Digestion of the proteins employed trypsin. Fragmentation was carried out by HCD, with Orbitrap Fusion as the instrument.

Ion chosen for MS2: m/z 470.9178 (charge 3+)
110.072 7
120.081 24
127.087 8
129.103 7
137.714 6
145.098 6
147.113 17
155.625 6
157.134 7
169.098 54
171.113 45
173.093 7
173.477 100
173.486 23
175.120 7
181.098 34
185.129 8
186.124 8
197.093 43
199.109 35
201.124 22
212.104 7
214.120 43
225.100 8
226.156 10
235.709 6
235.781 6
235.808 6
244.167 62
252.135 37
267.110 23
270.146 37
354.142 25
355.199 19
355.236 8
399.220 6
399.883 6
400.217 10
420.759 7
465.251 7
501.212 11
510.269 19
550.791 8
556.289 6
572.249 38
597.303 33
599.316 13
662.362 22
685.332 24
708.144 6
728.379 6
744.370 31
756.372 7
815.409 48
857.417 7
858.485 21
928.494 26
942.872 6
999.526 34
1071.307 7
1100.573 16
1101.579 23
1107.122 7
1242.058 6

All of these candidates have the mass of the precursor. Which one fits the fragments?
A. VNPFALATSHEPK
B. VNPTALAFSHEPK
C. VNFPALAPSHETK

Answer B: VNPTALAFSHEPK. Number of matched b and y ions: 8 for A, 12 for B and 3 for C.

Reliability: almost certain
Peaks accounted for: {"110.07": "imm H", "120.08": "imm F", "129.10": "y(1)-18", "147.11": "y(1)", "186.12": "a(2)", "197.09": "b(2)-17", "214.12": "b(2)", "226.16": "y(2)-18", "244.17": "y(2)", "252.14": "internal-PTA-18", "270.15": "internal-PTA", "354.14": "internal-SHE", "355.20": "y(3)-18", "399.88": "y(11)^3+", "465.25": "b(5)-18", "501.21": "internal-FSHE", "510.27": "y(4)", "550.79": "y(10)^2+", "597.30": "y(5)", "599.32": "y(11)^2+", "744.37": "y(6)", "815.41": "y(7)", "928.49": "y(8)", "999.53": "y(9)", "1100.57": "y(10)"}